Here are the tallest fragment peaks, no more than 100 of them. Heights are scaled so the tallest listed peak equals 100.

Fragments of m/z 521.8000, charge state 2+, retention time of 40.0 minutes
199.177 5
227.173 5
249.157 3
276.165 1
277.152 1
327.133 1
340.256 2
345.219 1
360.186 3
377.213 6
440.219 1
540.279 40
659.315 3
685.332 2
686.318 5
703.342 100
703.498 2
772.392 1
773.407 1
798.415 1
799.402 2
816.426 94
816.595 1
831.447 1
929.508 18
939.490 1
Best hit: LLIYYTSR[Methyl] (good)
Calculated monoisotopic mass: 1041.5859 Da; Matched intensity: 95%; Backbone bonds with an ion: 6 of 7; Precursor neutral mass: 1041.585 Da
Interpreted peaks: 199.177 a2, 227.173 b2, 276.165 y2, 277.152 int. IY, 327.133 int. YY, 340.256 b3, 360.186 y3-NH3, 377.213 y3, 440.219 int. IYY, 540.279 y4, 685.332 y5-H2O, 686.318 y5-NH3, 703.342 y5, 798.415 y6-H2O, 799.402 y6-NH3, 816.426 y6, 929.508 y7

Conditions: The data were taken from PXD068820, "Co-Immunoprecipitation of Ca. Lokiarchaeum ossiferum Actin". Species of origin: Candidatus Lokiarchaeum ossiferum. Sample details: material: formaldehyde-crosslinked cell lysate; treatment: IgG beads (control); extract: immunoprecipitation, on-bead digest. Protease for the digest: trypsin. Instrument used: timsTOF HT.